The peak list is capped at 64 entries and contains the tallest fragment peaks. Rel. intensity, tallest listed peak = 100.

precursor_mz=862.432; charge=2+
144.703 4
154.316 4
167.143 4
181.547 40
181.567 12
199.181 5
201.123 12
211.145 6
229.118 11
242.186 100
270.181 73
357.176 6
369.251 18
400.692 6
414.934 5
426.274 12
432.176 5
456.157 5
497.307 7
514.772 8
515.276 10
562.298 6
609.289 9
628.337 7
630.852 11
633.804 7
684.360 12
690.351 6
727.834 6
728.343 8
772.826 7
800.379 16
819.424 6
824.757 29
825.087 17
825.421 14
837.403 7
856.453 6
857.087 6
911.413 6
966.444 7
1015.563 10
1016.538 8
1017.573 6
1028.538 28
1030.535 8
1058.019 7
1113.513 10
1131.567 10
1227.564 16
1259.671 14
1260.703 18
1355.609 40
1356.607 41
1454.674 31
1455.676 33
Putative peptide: (+57.02)-VLVGANFEEVAFDEK
How sure: 70%
Lower-ranked matches: something unlisted, 30%
Measured neutral mass: 1722.849 Da
Fragment annotation: [(201.12, "internal EV-CO"), (229.12, "internal EV"), (242.19, "a2"), (270.18, "b2"), (369.25, "b3"), (426.27, "b4"), (497.31, "b5"), (609.29, "y5"), (690.35, "y6-H2O"), (727.83, "y13^2"), (837.40, "y7"), (966.44, "y8"), (1113.51, "y9"), (1227.56, "y10"), (1355.61, "y12"), (1356.61, "y12 M+1"), (1454.67, "y13"), (1455.68, "y13 M+1")]

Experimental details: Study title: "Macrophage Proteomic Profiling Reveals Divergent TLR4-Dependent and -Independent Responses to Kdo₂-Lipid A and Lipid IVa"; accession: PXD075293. The sample was obtained from Mus musculus. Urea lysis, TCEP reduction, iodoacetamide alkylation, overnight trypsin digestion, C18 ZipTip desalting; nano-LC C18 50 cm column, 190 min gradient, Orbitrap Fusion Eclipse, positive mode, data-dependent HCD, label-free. Sample details: strain: immortalized bone-marrow-derived macrophages (iBMDM); material: cells; genotype: wild type; treatment: Pam3CSK4 priming then transfected Kdo2-lipid A (double stimulation); time: 6 h priming then 24 h transfection. For digestion, trypsin was used. The spectra were recorded with HCD fragmentation.